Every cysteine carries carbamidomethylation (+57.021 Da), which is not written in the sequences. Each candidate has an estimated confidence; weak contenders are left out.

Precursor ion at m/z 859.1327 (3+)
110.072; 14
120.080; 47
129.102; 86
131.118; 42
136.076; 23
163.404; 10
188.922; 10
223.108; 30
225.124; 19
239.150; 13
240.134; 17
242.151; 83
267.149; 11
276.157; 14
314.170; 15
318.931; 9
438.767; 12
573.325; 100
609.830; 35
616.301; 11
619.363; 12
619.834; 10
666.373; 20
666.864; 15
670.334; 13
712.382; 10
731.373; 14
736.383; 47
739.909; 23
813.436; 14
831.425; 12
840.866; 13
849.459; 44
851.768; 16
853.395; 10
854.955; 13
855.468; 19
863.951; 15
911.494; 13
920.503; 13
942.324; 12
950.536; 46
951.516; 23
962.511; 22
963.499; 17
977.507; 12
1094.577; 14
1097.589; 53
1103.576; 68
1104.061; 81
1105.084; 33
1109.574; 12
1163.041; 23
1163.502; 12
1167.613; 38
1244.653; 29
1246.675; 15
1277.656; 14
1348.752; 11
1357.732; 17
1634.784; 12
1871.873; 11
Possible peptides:
  LQKPITGHLDDLFFTLYPSLEK - 0.90
Modified residues: none
Precursor mass error: +1.1 ppm
Bonds covered: 10 of 21
Source protein: Nephrocystin-4 (NPHP4, O75161)
Residues: 233-254
Species: Homo sapiens
Peaks accounted for:
110.072; 14 <imm(H)>
120.080; 47 <imm(F)>
129.102; 86 <y1-H2O>
131.118; 42 <?>
136.076; 23 <imm(Y)>
163.404; 10 <?>
188.922; 10 <?>
223.108; 30 <?>
225.124; 19 <b2-NH3>
239.150; 13 <?>
240.134; 17 <?>
242.151; 83 <b2>
267.149; 11 <?>
276.157; 14 <y2>
314.170; 15 <?>
318.931; 9 <?>
438.767; 12 <?>
573.325; 100 <y5>
609.830; 35 <b11^2>
616.301; 11 <?>
619.363; 12 <?>
619.834; 10 <?>
666.373; 20 <b12^2>
666.864; 15 <?>
670.334; 13 <?>
712.382; 10 <?>
731.373; 14 <?>
736.383; 47 <y6>
739.909; 23 <b13^2>
813.436; 14 <b14^2>
831.425; 12 <?>
840.866; 13 <?>
849.459; 44 <y7>
851.768; 16 <?>
853.395; 10 <?>
854.955; 13 <b15-H2O^2>
855.468; 19 <?>
863.951; 15 <b15^2>
911.494; 13 <b16-H2O^2>
920.503; 13 <b16^2>
942.324; 12 <?>
950.536; 46 <y8>
951.516; 23 <?>
962.511; 22 <?>
963.499; 17 <?>
977.507; 12 <?>
1094.577; 14 <y19-H2O^2>
1097.589; 53 <y9>
1103.576; 68 <y19^2>
1104.061; 81 <?>
1105.084; 33 <?>
1109.574; 12 <?>
1163.041; 23 <?>
1163.502; 12 <?>
1167.613; 38 <y20^2>
1244.653; 29 <y10>
1246.675; 15 <?>
1277.656; 14 <?>
1348.752; 11 <?>
1357.732; 17 <y11>
1634.784; 12 <?>
1871.873; 11 <?>

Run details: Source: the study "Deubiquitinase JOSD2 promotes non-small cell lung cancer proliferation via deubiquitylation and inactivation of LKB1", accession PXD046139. Biological source: Homo sapiens. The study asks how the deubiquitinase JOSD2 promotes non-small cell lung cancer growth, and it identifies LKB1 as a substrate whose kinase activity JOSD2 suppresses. Experimental condition: material: cell lysate affinity pull-down. The digest was prepared with trypsin. The peptide ions were fragmented by HCD; the mass spectrometer was Q Exactive Plus.